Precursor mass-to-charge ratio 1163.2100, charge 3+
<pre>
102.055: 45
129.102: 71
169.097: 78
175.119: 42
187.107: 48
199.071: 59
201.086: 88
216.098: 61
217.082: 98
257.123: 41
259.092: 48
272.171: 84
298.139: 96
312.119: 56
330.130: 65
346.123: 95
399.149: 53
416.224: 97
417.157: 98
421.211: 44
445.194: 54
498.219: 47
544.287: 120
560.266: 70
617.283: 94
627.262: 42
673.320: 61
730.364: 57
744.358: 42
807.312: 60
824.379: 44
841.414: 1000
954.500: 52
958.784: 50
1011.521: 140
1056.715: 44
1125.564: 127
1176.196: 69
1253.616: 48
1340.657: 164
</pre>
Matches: {"VSEEAESQQQWDTSKGEQVSQNGLPAEQGSPR with an M+1 precursor": "90%"}
Modifications: none | Intensity explained: 84% | Species: Homo sapiens | Measured neutral mass: 3486.608 Da (M+1 peak) | Residues whose order the peaks leave open: V1-S2, A5-V19, G29-S30
Annotation:
* 841.414 = y8
* 1340.657 = y13
* 1011.521 = y10
* 1125.564 = y11
* 544.287 = y5
* 217.082 = int(SE)
* 417.157 = int(SEEA)
* 416.224 = y4
* 298.139 = b3-H2O
* 346.123 = int(SEE)
* 201.086 = int(EA)
* 272.171 = y2
* 169.097 = b2-H2O
* 330.130 = int(EEA)
* 216.098 = int(SQ)
* 673.320 = y6
* 199.071 = int(SE-H2O)
* 312.119 = int(EEA-H2O)
* 445.194 = b4
* 954.500 = y9
* 187.107 = b2
* 1253.616 = y12
* 259.092 = int(EE)
* 498.219 = b5-H2O
* 102.055 = E immonium
* 421.211 = y8 2+
* 744.358 = y7
* 175.119 = y1
* 627.262 = b6-H2O
* 257.123 = int(QQ)

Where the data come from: Species of origin: Homo sapiens. Sample details: material: peripheral blood mononuclear cells; treatment: inflammatory stimulation; extract: nuclear proteins; method: Q Exactive LC-MS/MS. The digestion used trypsin. Frag. method: HCD.